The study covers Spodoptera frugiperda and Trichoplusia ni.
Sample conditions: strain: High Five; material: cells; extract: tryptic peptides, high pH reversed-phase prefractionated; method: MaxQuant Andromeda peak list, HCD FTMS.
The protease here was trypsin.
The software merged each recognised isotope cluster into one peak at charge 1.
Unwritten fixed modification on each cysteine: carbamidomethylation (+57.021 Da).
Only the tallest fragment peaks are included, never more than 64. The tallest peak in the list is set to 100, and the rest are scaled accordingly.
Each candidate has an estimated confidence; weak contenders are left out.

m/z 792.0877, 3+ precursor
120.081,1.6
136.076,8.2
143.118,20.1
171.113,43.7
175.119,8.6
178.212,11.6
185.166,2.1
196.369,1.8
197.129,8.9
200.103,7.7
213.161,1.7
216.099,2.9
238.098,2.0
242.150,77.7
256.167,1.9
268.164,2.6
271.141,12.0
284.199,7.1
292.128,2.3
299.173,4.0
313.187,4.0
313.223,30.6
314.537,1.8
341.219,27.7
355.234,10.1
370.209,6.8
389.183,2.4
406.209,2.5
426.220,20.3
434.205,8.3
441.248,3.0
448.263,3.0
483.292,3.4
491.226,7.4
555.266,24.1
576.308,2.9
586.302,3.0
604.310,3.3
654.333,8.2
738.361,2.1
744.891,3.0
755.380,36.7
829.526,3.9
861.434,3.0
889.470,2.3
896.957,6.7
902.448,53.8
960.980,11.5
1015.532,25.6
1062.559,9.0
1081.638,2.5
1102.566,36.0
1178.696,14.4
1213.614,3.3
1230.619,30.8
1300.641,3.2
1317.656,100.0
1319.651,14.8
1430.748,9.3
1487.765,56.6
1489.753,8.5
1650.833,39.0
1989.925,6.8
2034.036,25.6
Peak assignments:
120.081 F immonium
136.076 Y immonium
143.118 a2
171.113 b2
175.119 y1
185.166 internal VI-CO
200.103 internal GAA
213.161 internal VI
216.099 internal SQ
242.150 b3
271.141 internal GAAA
284.199 internal AVI
292.128 internal AYG
313.187 internal IGAA
313.223 a4
341.219 b4
355.234 internal AAVI
426.220 y4
555.266 y5
654.333 y6
738.361 y7-NH3
755.380 y7
861.434 y16++
896.957 y17++
902.448 y8
960.980 y19++
1015.532 y9
1102.566 y10
1230.619 y11
1300.641 y12-NH3
1317.656 y12
1430.748 y13
1487.765 y14
1650.833 y15
2034.036 y20
Interpretation: VAAVIGAAAYGISQSLFTVEGGHR 0.99
Elemental formula: C106H168N30O32 | Theoretical neutral mass: 2373.2441 Da | Explained intensity: 84% | From protein: Prohibitin (LOC113495703, A0A7E5VQE8) | Protein positions: 27-50 | Stretches of unproven order: V1-A2, G6-A7, G21-H23